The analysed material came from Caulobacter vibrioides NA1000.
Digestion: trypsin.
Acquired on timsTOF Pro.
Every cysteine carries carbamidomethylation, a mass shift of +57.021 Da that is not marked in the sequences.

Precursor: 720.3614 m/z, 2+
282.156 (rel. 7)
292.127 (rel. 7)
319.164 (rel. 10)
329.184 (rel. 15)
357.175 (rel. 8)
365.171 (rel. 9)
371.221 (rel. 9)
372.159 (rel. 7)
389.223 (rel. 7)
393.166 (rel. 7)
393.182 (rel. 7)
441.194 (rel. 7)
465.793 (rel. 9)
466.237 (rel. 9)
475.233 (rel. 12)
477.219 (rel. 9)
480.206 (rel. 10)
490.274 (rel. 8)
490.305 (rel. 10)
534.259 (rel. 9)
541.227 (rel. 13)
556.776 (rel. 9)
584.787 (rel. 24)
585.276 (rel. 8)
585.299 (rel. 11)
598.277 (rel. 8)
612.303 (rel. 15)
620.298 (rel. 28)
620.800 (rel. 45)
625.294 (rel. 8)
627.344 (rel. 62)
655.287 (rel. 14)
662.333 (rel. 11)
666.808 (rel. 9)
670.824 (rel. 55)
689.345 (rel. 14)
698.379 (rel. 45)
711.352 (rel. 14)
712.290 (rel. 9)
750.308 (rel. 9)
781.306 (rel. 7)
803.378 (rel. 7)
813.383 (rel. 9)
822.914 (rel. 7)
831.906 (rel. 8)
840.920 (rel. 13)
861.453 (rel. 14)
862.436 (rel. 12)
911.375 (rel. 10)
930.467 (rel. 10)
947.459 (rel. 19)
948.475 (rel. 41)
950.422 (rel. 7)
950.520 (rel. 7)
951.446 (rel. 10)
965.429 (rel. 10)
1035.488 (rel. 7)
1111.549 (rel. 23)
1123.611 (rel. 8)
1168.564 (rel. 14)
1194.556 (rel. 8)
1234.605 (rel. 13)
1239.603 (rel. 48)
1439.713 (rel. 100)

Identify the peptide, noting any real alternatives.
VTAGYSYAHTEIK - confident

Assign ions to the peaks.
- 1439.713: precursor
- 627.344: y5
- 670.824: y12(2+)
- 1239.603: y11
- 698.379: y6
- 948.475: y8
- 620.298: y11(2+)
- 584.787: y10(2+)
- 1111.549: y9
- 329.184: b4
- 711.352: precursor-18(2+)
- 861.453: y7
- 1168.564: y10
- 930.467: y8-18
- 466.237: y8-17(2+)
- 813.383: b8
- 292.127: internal AGY
- 950.422: b9

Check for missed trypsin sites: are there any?
There are none.

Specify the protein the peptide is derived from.
TonB-dependent receptor (CCNA_02048, A0A0H3C9P0), residues 575 to 587.

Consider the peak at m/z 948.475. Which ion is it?
m/z 948.475 represents y8, namely the last 8 residues (SYAHTEIK), charge 1+.

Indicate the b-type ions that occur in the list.
b4, b8 and b9.